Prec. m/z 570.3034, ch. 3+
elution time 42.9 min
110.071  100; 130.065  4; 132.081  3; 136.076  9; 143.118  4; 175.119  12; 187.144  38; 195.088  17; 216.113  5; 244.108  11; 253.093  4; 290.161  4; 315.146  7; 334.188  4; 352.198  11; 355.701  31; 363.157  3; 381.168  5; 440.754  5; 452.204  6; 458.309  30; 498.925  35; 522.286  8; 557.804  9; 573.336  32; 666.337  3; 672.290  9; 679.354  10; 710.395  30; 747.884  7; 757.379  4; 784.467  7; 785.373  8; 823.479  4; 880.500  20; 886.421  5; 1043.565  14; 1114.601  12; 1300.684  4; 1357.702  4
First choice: TIHGWAYGIHDGLLR
Chance of being right: 0.99
Calculated monoisotopic mass: 1707.8845 Da
Explained intensity: 91%
Measured neutral mass: 1707.888 Da
Interpreted peaks:
110.071	imm. H
136.076	imm. Y
175.119	y_1
187.144	a_2
195.088	internal HG
216.113	internal GW-CO
244.108	internal GW
253.093	internal HD
315.146	internal GWA
334.188	b_3-H2O
352.198	b_3
355.701	y_6++
381.168	internal HGW
440.754	y_8++
452.204	internal HGWA
458.309	y_4
498.925	y_13+++
522.286	y_9++
557.804	y_10++
573.336	y_5
666.337	b_6
679.354	y_12++
710.395	y_6
747.884	y_13++
823.479	y_7
880.500	y_8
886.421	b_8
1043.565	y_9
1114.601	y_10
1300.684	y_11
1357.702	y_12

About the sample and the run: The sample was digested using trypsin. Fragmentation type: HCD.